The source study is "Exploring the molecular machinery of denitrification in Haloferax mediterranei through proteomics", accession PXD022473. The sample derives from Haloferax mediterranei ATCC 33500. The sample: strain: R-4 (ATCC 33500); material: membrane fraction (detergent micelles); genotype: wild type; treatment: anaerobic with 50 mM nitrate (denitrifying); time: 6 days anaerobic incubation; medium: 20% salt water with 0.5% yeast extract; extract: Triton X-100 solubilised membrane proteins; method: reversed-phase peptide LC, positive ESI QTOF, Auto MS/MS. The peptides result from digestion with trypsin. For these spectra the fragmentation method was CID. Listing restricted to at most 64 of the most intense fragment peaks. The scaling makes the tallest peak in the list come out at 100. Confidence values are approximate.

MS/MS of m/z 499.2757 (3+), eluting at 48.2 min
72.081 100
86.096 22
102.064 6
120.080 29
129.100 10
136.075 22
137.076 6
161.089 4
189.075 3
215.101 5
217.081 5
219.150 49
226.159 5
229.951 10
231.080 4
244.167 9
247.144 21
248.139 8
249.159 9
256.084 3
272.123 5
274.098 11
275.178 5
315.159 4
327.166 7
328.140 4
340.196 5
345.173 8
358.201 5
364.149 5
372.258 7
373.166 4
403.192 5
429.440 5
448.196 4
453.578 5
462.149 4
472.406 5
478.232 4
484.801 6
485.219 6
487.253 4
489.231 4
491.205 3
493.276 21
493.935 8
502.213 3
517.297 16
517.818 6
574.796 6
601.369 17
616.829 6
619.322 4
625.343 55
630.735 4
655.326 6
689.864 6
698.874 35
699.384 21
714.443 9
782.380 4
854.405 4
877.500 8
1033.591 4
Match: VFTDGVYITQKPK (high)
Formula: C70H110N16O20
Calculated monoisotopic mass: 1494.8082 Da
Error: -2.0 ppm
Intensity explained: 66%
Bond coverage: 8 of 12
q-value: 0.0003
Order not shown by the fragments: T3-D4, G5-V6, T9-Q10, P12-K13
Annotation: [(244.167, "y2"), (372.258, "y3"), (601.369, "y5"), (714.443, "y6"), (877.500, "y7"), (1033.591, "y9"), (517.297, "y9^2+"), (625.343, "y11^2+"), (698.874, "y12^2+"), (247.144, "b2"), (782.380, "b7"), (129.100, "y1-H2O"), (616.829, "y11-NH3^2+"), (689.864, "y12-H2O^2+"), (219.150, "a2"), (493.276, "prec-H2O^3+"), (217.081, "internal-TD"), (272.123, "internal-DGV"), (364.149, "internal-FTD"), (72.081, "imm(V)"), (86.096, "imm(L/I)"), (120.080, "imm(F)"), (136.075, "imm(Y)")]